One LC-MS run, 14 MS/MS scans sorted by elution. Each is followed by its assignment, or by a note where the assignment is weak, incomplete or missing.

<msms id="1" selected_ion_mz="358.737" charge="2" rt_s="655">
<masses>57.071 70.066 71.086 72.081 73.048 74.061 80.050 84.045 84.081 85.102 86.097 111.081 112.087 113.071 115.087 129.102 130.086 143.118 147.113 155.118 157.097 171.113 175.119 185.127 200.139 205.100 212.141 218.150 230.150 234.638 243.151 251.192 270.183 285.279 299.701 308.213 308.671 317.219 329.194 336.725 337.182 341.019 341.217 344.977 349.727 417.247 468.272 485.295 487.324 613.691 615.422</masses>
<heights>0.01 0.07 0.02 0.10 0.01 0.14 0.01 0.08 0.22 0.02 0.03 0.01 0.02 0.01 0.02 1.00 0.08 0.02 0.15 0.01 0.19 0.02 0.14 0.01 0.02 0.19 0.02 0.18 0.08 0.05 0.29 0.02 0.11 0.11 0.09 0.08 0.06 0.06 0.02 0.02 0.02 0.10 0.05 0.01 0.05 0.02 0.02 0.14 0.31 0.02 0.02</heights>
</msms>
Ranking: {"TKGLVAK": "80%"}
Peak assignments:
72.081 V immonium
74.061 a1
84.081 K-NH3 immonium
86.097 L/I immonium
129.102 y1-H2O
130.086 y1-NH3
147.113 y1
200.139 y2-H2O
212.141 b2-H2O
218.150 y2
230.150 b2
270.183 GLV internal
299.701 y6-NH3(2+)
308.213 y6(2+)
317.219 y3
341.217 GLVA internal
487.324 y5
615.422 y6

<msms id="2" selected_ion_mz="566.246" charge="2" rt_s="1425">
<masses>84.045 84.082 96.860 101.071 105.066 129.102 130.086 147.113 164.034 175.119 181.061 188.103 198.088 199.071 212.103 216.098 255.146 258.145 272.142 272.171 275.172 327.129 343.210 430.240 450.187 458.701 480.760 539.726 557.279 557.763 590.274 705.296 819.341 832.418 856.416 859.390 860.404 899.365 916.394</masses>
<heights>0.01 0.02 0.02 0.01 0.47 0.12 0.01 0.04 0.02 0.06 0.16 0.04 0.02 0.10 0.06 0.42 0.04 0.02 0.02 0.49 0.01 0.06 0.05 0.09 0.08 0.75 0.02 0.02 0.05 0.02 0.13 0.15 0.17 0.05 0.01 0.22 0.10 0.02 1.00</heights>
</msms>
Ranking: none found

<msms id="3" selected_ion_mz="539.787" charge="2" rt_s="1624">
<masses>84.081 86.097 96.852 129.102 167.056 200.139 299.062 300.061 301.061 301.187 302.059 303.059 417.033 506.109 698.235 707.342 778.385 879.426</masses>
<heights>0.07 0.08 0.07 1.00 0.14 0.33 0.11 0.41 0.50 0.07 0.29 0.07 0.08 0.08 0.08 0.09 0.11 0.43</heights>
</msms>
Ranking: {"AKTAEFQQR": "80%"}
Peak assignments:
84.081 K-NH3 immonium
200.139 b2
301.187 b3
707.342 y5
778.385 y6
879.426 y7

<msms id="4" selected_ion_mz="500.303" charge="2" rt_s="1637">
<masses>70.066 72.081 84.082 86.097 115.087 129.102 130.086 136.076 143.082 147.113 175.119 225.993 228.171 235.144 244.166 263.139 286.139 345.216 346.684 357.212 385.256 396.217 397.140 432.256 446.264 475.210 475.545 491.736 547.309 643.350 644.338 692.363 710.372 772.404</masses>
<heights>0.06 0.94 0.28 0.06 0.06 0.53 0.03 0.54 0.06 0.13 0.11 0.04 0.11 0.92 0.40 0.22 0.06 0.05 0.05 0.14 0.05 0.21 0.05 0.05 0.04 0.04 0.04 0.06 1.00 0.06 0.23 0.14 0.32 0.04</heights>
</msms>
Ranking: unidentified

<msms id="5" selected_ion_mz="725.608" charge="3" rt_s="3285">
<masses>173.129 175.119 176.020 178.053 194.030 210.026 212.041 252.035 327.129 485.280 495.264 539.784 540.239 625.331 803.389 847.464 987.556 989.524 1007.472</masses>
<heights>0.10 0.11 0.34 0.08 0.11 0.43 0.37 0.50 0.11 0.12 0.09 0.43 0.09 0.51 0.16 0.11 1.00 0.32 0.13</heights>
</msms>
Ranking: unidentified

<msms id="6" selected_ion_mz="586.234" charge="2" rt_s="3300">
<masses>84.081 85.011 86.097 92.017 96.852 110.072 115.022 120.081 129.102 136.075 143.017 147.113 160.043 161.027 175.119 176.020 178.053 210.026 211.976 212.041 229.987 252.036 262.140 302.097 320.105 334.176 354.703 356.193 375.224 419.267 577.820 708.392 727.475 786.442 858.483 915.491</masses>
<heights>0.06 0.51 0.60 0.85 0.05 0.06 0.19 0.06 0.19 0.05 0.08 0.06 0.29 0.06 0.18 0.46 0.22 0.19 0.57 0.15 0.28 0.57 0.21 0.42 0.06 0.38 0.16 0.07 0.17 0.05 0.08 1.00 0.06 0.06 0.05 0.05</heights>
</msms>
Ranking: none found

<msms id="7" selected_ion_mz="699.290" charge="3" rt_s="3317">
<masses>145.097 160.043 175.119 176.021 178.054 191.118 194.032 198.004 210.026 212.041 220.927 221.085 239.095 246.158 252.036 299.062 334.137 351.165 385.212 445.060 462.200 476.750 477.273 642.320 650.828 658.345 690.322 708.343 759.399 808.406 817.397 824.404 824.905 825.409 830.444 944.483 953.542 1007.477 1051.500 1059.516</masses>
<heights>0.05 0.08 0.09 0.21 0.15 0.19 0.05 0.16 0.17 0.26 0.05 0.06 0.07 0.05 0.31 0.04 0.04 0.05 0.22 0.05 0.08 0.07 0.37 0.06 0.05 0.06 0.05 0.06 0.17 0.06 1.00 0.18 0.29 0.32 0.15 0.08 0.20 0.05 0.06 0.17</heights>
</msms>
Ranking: not identified

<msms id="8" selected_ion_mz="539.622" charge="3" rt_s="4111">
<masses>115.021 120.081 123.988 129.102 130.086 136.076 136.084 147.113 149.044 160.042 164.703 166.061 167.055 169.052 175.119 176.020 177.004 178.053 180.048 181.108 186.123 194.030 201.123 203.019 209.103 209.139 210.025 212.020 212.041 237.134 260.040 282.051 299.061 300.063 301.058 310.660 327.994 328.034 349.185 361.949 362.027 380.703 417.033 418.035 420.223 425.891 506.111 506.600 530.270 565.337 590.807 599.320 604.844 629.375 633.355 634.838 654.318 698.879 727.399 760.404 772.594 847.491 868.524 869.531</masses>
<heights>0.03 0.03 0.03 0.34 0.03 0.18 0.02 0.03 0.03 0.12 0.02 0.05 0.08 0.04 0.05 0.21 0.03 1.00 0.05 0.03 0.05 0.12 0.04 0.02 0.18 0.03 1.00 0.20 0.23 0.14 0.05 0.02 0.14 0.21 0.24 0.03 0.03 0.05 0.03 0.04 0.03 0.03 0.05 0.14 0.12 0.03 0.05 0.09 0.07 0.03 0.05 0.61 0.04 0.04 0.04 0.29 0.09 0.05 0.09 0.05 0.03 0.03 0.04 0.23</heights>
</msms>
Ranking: {"YGKAPGEVNEQLRR": "90%"}
Modified residues: none | Molecular formula: C69H113N23O22 | Bonds covered: 5 of 13 | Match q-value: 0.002 | Residues the ladder does not order: P5-R13
Peak assignments:
136.076 Y immonium
175.119 y1
349.185 b3
420.223 b4
590.807 y10-NH3(2+)
599.320 y10(2+)
634.838 y11(2+)
698.879 y12(2+)
727.399 y13(2+)

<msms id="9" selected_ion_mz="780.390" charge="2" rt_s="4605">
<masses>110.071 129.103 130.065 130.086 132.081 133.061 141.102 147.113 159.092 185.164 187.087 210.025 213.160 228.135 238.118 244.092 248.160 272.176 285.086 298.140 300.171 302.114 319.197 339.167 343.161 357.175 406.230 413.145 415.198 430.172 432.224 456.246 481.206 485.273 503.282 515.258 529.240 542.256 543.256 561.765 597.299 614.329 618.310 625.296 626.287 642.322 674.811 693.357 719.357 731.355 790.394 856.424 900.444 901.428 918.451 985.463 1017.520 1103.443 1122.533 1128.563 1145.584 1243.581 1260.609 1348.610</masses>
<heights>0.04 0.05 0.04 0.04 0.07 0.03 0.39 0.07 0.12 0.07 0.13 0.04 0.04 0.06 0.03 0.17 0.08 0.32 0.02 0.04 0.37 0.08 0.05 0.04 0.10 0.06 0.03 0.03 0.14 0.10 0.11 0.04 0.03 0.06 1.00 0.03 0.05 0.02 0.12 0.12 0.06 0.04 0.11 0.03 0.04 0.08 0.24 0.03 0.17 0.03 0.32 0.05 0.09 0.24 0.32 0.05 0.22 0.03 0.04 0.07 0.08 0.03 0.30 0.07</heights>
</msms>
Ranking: {"WQFRPGELNQER": "45%"}
Peak assignments:
159.092 W immonium
415.198 y3-NH3
432.224 y3
529.240 y4-NH3
618.310 b4
642.322 y5-NH3
901.428 b7
1128.563 b9
Another precursor seems to contribute: VLPEHEYFGDQVK, 2+, precursor 780.89. Ions: y1 147.113, b2 213.160, y6 693.357, y7 856.424, y8 985.463, y11 1348.610

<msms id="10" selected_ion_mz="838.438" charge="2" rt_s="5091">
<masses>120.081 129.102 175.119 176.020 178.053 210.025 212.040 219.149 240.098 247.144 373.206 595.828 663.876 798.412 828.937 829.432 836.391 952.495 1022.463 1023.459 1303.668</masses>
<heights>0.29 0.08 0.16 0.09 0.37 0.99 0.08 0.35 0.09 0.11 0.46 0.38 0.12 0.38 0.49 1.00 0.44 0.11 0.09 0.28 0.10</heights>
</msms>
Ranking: no reliable match

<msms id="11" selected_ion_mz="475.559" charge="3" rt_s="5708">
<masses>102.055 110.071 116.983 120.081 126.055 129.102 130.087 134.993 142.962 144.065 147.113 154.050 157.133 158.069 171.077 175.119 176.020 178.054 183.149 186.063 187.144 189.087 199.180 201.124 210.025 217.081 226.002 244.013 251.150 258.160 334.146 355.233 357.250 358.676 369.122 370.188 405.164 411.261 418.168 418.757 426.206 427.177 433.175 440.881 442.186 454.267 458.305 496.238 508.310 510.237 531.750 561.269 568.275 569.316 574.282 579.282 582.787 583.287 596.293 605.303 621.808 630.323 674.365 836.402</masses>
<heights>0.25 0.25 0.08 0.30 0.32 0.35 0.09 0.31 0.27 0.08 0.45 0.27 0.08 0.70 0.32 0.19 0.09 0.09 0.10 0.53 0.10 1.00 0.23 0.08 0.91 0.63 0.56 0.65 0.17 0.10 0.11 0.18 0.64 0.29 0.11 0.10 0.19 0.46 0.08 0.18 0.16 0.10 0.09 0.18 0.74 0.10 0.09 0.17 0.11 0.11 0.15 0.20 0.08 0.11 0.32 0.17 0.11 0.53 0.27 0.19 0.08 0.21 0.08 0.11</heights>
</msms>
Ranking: not identified

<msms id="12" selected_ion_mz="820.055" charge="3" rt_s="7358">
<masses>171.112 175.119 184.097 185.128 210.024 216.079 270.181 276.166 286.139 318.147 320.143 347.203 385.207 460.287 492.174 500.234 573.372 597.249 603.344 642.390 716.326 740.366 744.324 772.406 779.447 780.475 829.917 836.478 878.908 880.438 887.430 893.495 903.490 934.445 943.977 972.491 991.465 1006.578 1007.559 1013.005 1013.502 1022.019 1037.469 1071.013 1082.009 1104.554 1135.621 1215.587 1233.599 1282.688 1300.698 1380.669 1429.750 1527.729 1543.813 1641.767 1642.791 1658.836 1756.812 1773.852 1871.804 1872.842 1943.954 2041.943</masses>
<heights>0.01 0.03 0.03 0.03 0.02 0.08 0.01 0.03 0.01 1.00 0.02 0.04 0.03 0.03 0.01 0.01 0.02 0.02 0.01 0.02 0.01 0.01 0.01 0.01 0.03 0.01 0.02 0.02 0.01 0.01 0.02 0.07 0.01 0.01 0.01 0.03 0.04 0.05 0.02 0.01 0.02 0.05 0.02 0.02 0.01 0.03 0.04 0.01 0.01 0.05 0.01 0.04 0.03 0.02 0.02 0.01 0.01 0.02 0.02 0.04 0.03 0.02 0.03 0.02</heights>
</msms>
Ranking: unknown

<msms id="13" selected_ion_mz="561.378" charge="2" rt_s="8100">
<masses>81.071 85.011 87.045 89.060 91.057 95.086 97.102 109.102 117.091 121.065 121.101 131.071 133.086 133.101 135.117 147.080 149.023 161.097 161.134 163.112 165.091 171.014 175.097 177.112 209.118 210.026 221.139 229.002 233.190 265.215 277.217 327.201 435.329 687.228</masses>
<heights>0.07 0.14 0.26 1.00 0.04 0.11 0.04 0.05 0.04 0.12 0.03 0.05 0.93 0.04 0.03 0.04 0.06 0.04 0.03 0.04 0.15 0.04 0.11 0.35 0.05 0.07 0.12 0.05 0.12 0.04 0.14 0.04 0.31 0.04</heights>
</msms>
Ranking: no confident match

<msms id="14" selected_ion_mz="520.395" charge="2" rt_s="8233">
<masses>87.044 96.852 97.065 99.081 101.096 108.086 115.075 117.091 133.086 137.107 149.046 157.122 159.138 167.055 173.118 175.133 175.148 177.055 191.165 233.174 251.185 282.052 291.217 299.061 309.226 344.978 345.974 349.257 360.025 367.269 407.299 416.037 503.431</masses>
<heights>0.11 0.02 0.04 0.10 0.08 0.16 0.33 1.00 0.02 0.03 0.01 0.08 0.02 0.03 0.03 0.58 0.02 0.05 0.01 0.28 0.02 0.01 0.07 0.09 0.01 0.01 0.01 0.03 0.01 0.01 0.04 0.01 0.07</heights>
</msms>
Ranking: none found

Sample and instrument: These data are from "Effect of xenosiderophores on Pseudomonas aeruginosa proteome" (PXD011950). The sample was taken from Pseudomonas aeruginosa PAO1. Experimental condition: strain: PAO1; material: cell lysate; medium: iron-starvation medium. Enzyme: trypsin. Note that the instrument was Q Exactive.